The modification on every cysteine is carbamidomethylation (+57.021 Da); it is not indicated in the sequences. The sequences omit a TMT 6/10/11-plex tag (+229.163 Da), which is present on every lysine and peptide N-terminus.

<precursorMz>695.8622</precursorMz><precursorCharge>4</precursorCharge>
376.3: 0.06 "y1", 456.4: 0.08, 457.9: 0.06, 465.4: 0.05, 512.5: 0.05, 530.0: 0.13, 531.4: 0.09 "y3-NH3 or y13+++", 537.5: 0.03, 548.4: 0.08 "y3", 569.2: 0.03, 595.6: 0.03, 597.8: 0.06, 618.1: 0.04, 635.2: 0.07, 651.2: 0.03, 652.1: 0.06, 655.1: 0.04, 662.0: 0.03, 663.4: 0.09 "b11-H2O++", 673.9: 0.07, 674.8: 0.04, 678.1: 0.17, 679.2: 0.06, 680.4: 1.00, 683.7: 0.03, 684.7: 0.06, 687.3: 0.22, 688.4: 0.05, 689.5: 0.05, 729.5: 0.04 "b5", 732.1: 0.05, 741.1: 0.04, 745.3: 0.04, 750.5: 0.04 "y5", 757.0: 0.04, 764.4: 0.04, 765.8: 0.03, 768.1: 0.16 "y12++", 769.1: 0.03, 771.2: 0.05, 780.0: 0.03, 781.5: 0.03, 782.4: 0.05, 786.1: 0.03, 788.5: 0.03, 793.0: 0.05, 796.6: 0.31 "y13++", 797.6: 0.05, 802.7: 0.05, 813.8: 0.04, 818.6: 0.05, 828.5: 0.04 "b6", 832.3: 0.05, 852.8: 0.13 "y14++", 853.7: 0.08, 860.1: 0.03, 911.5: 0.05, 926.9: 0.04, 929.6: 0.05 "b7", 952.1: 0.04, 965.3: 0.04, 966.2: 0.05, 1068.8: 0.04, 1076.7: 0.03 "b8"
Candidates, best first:
* LAAEDVTFIGPDTHAIQAMGDK with a sodium ion in place of a proton (+21.982 Da); the site is not settled - fairly high, 90%
Protein match: Propionyl-CoA carboxylase alpha chain, mitochondrial (Pcca, Q91ZA3)
Location: 152-173

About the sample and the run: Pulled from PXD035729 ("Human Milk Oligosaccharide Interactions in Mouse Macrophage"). Taxon: Mus musculus. Experimental condition: strain: RAW 264.7; material: macrophage cells; extract: streptavidin enrichment of probe-crosslinked proteins. Protease for the digest: trypsin. The data were collected using CID fragmentation. The fragment scans are low resolution (about ±0.5 m/z).